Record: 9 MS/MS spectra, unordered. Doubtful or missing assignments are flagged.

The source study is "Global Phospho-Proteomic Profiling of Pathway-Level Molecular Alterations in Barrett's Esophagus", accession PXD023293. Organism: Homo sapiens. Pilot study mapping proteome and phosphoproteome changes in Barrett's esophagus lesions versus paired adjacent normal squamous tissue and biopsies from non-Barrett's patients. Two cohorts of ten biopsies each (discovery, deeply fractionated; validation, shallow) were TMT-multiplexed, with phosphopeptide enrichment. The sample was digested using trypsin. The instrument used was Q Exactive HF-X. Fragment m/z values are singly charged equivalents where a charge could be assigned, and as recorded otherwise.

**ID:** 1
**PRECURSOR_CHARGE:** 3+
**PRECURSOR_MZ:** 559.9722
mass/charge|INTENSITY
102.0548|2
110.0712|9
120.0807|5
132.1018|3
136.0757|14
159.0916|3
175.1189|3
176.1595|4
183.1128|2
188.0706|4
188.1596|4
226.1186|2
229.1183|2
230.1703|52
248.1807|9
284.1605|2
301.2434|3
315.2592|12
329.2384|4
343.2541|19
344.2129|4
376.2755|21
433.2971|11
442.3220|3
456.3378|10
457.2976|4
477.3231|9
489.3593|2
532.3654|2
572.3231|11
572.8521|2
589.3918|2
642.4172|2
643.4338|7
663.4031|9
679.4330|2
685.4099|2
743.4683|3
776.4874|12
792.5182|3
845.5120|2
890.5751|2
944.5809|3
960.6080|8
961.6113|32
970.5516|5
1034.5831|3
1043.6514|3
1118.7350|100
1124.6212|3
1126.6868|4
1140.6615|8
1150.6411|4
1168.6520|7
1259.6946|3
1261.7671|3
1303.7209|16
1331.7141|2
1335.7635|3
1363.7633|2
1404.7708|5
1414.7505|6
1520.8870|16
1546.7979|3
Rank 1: [TMT6plex]-NLDIERPTYTNL [90%]
Mods: a TMT 6/10/11-plex tag on the N-terminus | Precursor error: +0.7 ppm | Specificity: one end was not made by the enzyme | Order not fixed by the main ion series: E5-R6, P7-T8, T10-N11
Labelled peaks:
* 230.1703 = cleaved tag
* 1303.7209 = a9
* 136.0757 = Y immonium
* 572.3231 = b3
* 1140.6615 = a8
* 1168.6520 = b8
* 1414.7505 = b10-H2O
* 970.5516 = b6
* 344.2129 = b1
* 1150.6411 = b8-H2O
* 457.2976 = b2
* 1546.7979 = b11
* 132.1018 = y1
* 102.0548 = E immonium
* 1331.7141 = b9
* 685.4099 = b4
* 229.1183 = y2-NH3

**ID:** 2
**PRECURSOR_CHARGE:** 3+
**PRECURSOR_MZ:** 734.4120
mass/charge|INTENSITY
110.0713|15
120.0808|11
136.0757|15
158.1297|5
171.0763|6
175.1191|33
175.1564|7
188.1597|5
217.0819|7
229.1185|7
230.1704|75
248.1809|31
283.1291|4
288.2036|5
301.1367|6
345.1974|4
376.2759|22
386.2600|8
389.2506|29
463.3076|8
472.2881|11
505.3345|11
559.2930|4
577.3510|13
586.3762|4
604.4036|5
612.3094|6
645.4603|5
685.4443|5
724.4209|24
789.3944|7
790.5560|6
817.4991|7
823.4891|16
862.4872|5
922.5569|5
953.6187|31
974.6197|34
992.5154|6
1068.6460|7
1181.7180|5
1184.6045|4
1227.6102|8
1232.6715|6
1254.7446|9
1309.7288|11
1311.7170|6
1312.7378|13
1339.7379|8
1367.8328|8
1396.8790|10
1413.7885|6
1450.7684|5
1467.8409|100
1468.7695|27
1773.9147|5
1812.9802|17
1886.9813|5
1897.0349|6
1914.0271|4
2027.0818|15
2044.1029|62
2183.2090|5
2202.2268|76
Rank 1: FK[TMT6plex]VEESYDLK[TMT6plex]DTLR [99%]
Mods: a TMT 6/10/11-plex tag on K2 and a TMT 6/10/11-plex tag on K10 | Precursor error: -0.2 ppm | Protein: Serpin B3 (SERPINB3, P29508) | Order not fixed by the main ion series: F1-K2, S6-D8, L9-D11
Labelled peaks:
* 230.1704 = cleaved tag
* 974.6197 = y6
* 175.1191 = y1
* 389.2506 = y3
* 1812.9802 = b11
* 136.0757 = Y immonium
* 505.3345 = b2
* 120.0808 = F immonium
* 1227.6102 = b8
* 1339.7379 = y9
* 1450.7684 = y10-H2O
* 604.4036 = b3
* 288.2036 = y2
* 862.4872 = b5
* 586.3762 = K[TMT6plex]VE internal
* 1914.0271 = b12

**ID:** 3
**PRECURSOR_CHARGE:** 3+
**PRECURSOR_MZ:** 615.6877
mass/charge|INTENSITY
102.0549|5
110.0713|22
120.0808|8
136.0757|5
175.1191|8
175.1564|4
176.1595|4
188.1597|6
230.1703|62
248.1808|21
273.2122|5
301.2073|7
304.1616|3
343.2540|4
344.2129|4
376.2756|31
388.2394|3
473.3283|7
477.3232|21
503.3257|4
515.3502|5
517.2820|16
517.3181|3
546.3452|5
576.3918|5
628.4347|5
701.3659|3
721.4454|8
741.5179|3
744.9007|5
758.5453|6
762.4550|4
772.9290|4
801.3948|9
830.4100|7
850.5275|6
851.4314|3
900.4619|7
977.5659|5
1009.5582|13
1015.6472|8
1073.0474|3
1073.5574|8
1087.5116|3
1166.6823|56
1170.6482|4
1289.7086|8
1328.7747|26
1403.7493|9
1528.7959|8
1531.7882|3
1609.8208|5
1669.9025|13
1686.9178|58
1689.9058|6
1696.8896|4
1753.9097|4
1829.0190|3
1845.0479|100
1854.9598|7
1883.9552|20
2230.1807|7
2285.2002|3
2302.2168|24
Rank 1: [TMT6plex]-ASEPSEQELLRK[TMT6plex] [99%]
Mods: a TMT 6/10/11-plex tag on the N-terminus and a TMT 6/10/11-plex tag on K12 | Precursor error: +0.2 ppm | Protein: NADPH--cytochrome P450 reductase (POR, P16435) | Specificity: one end was not made by the enzyme | Order not fixed by the main ion series: P4-S5, Q7-E8, L9-R11
Labelled peaks:
* 1845.0479 = prec
* 230.1703 = cleaved tag
* 376.2756 = y1
* 1328.7747 = y9
* 517.2820 = b3
* 1015.6472 = y6
* 301.2073 = b1
* 830.4100 = b6
* 758.5453 = y4
* 102.0549 = E immonium
* 273.2122 = a1
* 628.4347 = y3-NH3
* 515.3502 = y2-NH3
* 772.9290 = y11^2
* 1087.5116 = b8
* 701.3659 = b5
* 741.5179 = y4-NH3
* 388.2394 = b2

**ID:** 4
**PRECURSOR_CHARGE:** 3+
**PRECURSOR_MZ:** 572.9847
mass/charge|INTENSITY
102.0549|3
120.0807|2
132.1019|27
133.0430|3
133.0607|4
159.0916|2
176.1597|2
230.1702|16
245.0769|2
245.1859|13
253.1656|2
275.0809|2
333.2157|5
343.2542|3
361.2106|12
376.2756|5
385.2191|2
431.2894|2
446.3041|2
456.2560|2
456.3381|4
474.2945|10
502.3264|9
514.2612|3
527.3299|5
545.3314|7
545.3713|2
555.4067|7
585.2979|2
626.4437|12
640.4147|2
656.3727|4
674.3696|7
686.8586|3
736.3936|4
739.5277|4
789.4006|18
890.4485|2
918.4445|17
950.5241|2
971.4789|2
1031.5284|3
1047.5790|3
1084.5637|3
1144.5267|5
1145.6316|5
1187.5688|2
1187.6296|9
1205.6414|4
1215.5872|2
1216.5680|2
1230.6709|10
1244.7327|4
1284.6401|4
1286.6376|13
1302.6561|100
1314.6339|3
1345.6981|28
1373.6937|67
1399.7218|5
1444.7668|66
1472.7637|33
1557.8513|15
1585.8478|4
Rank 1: [TMT6plex]-MLAEDELRDAVLL [99%]
Mods: a TMT 6/10/11-plex tag on the N-terminus | Precursor error: -0.5 ppm | Specificity: one end was not made by the enzyme | Order not fixed by the main ion series: none
Labelled peaks:
* 1302.6561 = b9
* 1373.6937 = b10
* 1444.7668 = a11
* 1472.7637 = b11
* 1345.6981 = a10
* 132.1019 = y1
* 789.4006 = b5
* 918.4445 = b6
* 230.1702 = cleaved tag
* 1557.8513 = a12
* 245.1859 = y2
* 361.2106 = b1
* 474.2945 = b2
* 1187.6296 = b8
* 545.3314 = b3
* 674.3696 = b4
* 333.2157 = a1
* 1284.6401 = b9-H2O
* 1585.8478 = b12
* 1031.5284 = b7
* 102.0549 = E immonium
* 514.2612 = DELR internal
* 446.3041 = a2
* 890.4485 = a6
* 385.2191 = LRD internal
* 456.2560 = LRDA internal
* 245.0769 = ED internal

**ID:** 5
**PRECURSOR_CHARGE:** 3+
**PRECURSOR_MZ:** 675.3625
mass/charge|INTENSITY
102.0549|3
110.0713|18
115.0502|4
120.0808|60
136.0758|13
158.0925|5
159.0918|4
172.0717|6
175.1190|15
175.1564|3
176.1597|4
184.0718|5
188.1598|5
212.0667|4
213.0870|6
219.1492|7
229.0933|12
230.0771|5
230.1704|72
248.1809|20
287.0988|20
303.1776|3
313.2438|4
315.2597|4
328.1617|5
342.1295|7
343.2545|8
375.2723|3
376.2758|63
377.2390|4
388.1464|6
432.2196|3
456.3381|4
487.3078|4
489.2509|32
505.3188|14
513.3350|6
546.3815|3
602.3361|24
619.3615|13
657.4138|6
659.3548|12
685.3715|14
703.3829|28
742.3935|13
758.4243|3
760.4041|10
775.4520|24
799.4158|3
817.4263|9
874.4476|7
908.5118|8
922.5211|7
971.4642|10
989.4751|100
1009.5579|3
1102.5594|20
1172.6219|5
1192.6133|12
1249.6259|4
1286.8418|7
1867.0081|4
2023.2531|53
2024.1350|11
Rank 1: [TMT6plex]-GSDLTGGGDLFVGNEK[TMT6plex] [99%]
Mods: a TMT 6/10/11-plex tag on the N-terminus and a TMT 6/10/11-plex tag on K16 | Precursor error: +1.4 ppm | Protein: Keratin, type I cytoskeletal 20 (KRT20, P35900) | Specificity: one end was not made by the enzyme | Order not fixed by the main ion series: G1-D3, V12-G13
Labelled peaks:
* 989.4751 = b9
* 230.1704 = cleaved tag
* 376.2758 = y1
* 120.0808 = F immonium
* 489.2509 = b3
* 703.3829 = b5
* 602.3361 = b4
* 775.4520 = y5
* 1102.5594 = b10
* 287.0988 = GGGD internal
* 505.3188 = y2
* 685.3715 = b5-H2O
* 619.3615 = y3
* 742.3935 = b6-H2O
* 659.3548 = y4-NH3
* 760.4041 = b6
* 971.4642 = b9-H2O
* 817.4263 = b7
* 922.5211 = y6
* 874.4476 = b8
* 172.0717 = GN internal
* 230.0771 = GGD internal
* 115.0502 = GG internal
* 487.3078 = y2-H2O
* 1249.6259 = b11
* 799.4158 = b7-H2O
* 758.4243 = y5-NH3
* 102.0549 = E immonium

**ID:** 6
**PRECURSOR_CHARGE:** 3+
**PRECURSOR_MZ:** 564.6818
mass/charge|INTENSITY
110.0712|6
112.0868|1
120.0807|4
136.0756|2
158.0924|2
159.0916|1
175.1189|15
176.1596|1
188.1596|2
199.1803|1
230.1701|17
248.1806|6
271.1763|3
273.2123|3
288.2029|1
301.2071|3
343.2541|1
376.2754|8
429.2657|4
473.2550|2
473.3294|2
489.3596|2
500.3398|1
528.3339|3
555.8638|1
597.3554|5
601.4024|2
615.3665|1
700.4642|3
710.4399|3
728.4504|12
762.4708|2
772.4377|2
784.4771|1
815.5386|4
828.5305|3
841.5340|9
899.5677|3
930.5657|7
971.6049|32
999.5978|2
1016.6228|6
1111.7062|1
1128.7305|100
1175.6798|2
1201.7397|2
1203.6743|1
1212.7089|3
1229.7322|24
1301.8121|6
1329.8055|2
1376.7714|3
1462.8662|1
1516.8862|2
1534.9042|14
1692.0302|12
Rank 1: [TMT6plex]-LK[TMT6plex]DDSWLK[TMT6plex] [80%]; or none of these [20%]
Labelled peaks:
* 230.1701 = cleaved tag
* 1692.0302 = prec
* 376.2754 = y1
* 930.5657 = b4
* 815.5386 = b3
* 489.3596 = y2
* 1175.6798 = a6
* 762.4708 = y4
* 343.2541 = b1
* 1203.6743 = b6
* 159.0916 = W immonium

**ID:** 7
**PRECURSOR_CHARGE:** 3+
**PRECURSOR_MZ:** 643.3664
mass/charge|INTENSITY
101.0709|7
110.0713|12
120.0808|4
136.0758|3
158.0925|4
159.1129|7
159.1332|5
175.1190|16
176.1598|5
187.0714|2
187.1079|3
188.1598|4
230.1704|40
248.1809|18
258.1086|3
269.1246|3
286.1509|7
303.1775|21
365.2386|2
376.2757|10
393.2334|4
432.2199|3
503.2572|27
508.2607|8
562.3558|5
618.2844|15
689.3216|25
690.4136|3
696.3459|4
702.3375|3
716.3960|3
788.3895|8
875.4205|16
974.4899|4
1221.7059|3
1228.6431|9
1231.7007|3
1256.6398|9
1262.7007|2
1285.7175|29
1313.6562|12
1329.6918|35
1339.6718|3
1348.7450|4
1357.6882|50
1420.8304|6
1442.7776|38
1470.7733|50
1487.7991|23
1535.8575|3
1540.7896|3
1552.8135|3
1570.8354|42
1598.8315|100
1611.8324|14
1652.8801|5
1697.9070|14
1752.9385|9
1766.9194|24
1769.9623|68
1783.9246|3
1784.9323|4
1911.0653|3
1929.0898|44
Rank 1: [TMT6plex]-YDNTTGK[TMT6plex]QWK[TMT6plex] [60%]; or none of these [40%]
Labelled peaks:
* 230.1704 = cleaved tag
* 376.2757 = y1
* 508.2607 = b2
* 101.0709 = Q immonium
* 1420.8304 = y8
* 562.3558 = y2
* 393.2334 = b1
* 136.0758 = Y immonium
* 1552.8135 = b9
* 690.4136 = y3
* 1535.8575 = y9
* 365.2386 = a1

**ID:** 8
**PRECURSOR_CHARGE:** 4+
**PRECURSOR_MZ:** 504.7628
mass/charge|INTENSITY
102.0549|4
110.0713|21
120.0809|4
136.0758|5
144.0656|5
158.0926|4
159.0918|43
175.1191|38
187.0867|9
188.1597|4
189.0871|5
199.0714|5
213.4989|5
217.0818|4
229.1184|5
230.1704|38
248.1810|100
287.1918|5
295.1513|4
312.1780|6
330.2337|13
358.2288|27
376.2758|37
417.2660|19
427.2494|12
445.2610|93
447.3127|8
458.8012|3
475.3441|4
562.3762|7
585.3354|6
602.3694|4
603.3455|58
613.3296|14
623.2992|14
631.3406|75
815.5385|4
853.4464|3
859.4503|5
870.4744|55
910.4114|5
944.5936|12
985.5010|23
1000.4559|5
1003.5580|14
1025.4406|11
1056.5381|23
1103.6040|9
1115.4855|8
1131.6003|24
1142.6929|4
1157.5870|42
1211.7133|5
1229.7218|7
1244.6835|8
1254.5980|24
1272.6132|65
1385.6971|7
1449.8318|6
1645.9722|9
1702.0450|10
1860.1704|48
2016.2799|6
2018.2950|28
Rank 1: [TMT6plex]-GASWIDTADGSANHRAR at M+2 [65%]; or none of these [35%]
Labelled peaks:
* 445.2610 = b3
* 631.3406 = b4
* 1272.6132 = b11-H2O
* 603.3455 = a4
* 159.0918 = W immonium
* 230.1704 = cleaved tag
* 175.1191 = y1
* 358.2288 = b2
* 110.0713 = H immonium
* 417.2660 = a3
* 613.3296 = b4-H2O
* 330.2337 = a2
* 427.2494 = b3-H2O
* 287.1918 = b1
* 859.4503 = b6
* 158.0926 = y1-NH3

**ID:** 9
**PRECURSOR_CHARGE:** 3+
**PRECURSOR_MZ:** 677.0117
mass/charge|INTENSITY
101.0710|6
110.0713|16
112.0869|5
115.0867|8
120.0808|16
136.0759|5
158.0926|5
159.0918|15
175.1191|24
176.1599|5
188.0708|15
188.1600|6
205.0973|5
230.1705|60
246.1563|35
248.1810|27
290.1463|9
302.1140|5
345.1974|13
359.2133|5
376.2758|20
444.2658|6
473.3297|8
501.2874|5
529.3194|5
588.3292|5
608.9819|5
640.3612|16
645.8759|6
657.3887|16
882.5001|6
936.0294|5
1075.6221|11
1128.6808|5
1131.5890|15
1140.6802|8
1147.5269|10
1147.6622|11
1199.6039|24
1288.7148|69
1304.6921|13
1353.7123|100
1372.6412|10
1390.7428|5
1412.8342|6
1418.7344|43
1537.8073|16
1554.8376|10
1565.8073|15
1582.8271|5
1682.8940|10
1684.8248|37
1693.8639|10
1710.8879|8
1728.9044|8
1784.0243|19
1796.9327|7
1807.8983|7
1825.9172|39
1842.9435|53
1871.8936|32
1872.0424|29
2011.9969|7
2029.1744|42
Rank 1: [TMT6plex]-DVGRPQPGRENFQNW [99%]
Mods: a TMT 6/10/11-plex tag on the N-terminus | Precursor error: +0.2 ppm | Protein: Transgelin-2 (TAGLN2, P37802) | Specificity: one end was not made by the enzyme | Order not fixed by the main ion series: P5-Q6, P7-F12
Labelled peaks:
* 230.1705 = cleaved tag
* 1418.7344 = b11-NH3
* 1684.8248 = y14
* 120.0808 = F immonium
* 657.3887 = b4
* 640.3612 = b4-NH3
* 159.0918 = W immonium
* 1565.8073 = b12-NH3
* 345.1974 = b1
* 1304.6921 = b10-NH3
* 1147.5269 = y9
* 1682.8940 = a13
* 1554.8376 = a12
* 1372.6412 = y11
* 1693.8639 = b13-NH3
* 1710.8879 = b13
* 1807.8983 = b14-NH3
* 444.2658 = b2
* 101.0710 = Q immonium
* 882.5001 = b6
* 1582.8271 = b12
* 302.1140 = y2-NH3
* 112.0869 = R-NH3 immonium
* 501.2874 = b3
* 205.0973 = y1
* 588.3292 = b9-NH3^2